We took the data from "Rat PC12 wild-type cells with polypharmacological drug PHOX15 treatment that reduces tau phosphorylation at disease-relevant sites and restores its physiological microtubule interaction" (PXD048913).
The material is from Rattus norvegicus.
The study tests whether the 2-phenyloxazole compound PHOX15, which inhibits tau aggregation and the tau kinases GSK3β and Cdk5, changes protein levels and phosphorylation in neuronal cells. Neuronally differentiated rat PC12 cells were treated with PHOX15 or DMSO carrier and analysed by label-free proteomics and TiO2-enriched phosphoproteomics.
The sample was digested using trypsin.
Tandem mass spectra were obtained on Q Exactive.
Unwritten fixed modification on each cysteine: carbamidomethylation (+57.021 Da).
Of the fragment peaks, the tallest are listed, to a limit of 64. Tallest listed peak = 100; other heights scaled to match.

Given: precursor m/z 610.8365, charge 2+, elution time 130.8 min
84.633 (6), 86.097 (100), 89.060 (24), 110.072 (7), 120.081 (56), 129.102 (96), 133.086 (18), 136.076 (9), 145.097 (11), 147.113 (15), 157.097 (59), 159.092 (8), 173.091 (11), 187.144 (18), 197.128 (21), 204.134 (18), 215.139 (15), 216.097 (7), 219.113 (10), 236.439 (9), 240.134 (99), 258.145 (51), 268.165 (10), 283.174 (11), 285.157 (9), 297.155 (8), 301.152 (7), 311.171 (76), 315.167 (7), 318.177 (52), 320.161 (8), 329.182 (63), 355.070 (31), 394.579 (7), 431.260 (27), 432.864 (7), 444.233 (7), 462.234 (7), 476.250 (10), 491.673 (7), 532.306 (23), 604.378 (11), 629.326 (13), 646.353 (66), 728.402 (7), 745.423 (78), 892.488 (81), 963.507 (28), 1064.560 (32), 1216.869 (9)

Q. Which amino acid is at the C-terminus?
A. The residue is lysine (K).

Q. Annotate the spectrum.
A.
y1 147.113
y2 204.134
y3 318.177
y4 431.260
y5 532.306
y6 646.353
y7 745.423
y8 892.488
y10 1064.560
b1 157.097
b2 258.145
b3 329.182
b4 476.250
y3-17 301.152
y6-17 629.326
y6-17^2 315.167
y7-17 728.402
b2-18 240.134
b3-18 311.171
a1 129.102
internal-TA-28 145.097
internal-TA 173.091
internal-TL-28 187.144
internal-TL-18 197.128
internal-TL 215.139
internal-NT 216.097
internal-AF 219.113
internal-LNG 285.157
internal-TAF 320.161
internal-FVNT 462.234
imm. L/I 86.097
imm. F 120.081

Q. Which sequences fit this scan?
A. [Carbamyl]-LTAFVNTLNGK (confidence 0.90)

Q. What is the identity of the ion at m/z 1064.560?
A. The signal at m/z 1064.560 is annotated y10: the last 10 residues (TAFVNTLNGK), charge 1+.

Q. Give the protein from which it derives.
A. 26S proteasome non-ATPase regulatory subunit 4 (Psmd4, A6K2U1), residues 153 to 163.

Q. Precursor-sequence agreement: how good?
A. Calc. m/z 610.8353, error +1.9 ppm.

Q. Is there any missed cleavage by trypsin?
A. None present.